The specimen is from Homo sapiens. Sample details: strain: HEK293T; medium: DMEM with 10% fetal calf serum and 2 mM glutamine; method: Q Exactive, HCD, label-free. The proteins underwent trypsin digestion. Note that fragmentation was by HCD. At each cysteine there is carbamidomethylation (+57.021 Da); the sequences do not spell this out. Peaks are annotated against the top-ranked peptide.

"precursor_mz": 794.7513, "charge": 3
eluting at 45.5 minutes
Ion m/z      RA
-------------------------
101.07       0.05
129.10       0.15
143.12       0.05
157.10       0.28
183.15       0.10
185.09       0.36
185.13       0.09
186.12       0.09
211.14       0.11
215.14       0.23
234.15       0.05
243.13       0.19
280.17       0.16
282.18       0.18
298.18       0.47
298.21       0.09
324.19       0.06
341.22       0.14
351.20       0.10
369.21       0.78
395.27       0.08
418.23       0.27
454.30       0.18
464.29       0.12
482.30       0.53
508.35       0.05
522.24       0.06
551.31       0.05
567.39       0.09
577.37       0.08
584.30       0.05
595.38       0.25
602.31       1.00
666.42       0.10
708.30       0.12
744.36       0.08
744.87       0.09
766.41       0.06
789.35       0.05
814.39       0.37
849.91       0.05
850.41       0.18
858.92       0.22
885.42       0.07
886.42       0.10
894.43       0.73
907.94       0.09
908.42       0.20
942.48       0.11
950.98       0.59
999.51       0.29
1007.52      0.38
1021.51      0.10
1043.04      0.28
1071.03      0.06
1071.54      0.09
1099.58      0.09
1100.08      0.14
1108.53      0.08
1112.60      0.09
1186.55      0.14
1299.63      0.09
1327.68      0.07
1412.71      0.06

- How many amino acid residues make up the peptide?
  Peptide length = 23 residues.

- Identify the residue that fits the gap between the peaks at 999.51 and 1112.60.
  The distance between the peaks is 113.09, which fits the residue mass of leucine or isoleucine (L/I), 113.08.

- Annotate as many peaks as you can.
  y2: 234.15
y4: 418.23
y6: 602.31
y8: 814.39
y10: 999.51
y11: 1112.60
y13: 1327.68
y14^2: 744.36
y16^2: 858.92
y17^2: 894.43
y18^2: 950.98
y19^2: 1007.52
y20^2: 1043.04
y21^2: 1099.58
b2: 185.09
b3: 298.18
b4: 369.21
b5: 482.30
b6: 595.38
b7: 666.42
y1-H2O: 129.10
y6-H2O: 584.30
y16-H2O^2: 849.91
y16-NH3^2: 850.41
y17-H2O^2: 885.42
b3-H2O: 280.17
b4-H2O: 351.20
b5-H2O: 464.29
b6-H2O: 577.37
a2: 157.10
a4: 341.22
a5: 454.30
a6: 567.39
int. PL-CO: 183.15
int. LA: 185.13
int. GK: 186.12
int. PL: 211.14
int. PLA: 282.18
int. LAL: 298.21
int. PLAL: 395.27
int. PLALL: 508.35
imm Q: 101.07
y21^2 13C: 1100.08

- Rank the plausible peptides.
  SPLALLAQTCSQIGKPDPSPSSK - 0.99

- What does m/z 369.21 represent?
  m/z 369.21: b4, the first 4 residues (SPLA), charge 1+.

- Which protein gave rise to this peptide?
  Zinc finger protein 503 (ZNF503, Q96F45), residues 111 to 133.